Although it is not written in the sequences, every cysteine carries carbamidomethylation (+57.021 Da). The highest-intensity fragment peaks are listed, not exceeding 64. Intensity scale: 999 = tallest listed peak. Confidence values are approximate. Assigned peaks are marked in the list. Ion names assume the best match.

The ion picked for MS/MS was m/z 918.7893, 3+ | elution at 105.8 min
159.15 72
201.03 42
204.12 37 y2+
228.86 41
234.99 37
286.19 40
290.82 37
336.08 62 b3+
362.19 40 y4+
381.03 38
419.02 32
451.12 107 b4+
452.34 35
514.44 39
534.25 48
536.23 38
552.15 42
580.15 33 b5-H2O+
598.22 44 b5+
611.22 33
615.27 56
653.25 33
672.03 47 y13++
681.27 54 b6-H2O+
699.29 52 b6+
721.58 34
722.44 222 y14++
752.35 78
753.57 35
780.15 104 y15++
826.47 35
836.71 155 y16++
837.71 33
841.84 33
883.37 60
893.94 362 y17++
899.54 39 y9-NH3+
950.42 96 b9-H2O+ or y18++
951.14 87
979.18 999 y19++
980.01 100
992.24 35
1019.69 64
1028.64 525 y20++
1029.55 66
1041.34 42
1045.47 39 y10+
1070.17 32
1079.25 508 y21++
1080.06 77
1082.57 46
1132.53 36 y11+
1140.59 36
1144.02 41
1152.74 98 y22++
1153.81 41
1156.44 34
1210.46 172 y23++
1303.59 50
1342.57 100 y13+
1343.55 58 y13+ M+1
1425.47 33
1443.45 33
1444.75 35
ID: DGYDFTVGIDLDTPISEAERVVSAGK - 0.99
Modified residues: none; Formula: C120H188N30O44; Calculated monoisotopic mass: 2753.3396 Da; Precursor error: +2.4 ppm; Intensity explained: 69%; Cleavages seen: 14 of 25; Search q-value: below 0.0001; Observed mass: 2753.346 Da; Residues the ladder does not order: D1-Y3, G8-I9, P14-I15, E17-V22, S23-A24, G25-K26

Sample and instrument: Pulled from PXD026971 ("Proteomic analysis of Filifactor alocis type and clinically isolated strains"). Sample: Filifactor alocis. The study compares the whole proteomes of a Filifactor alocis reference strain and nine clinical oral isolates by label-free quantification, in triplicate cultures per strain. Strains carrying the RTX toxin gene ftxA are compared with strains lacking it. Conditions of this sample: material: cells; medium: fastidious anaerobe agar; time: 3 days; extract: tryptic digest (PreOmics iST). The peptides come from proteins digested with trypsin. Spectra were recorded on Orbitrap Fusion using HCD fragmentation. Fragment m/z values are accurate only to about 0.5.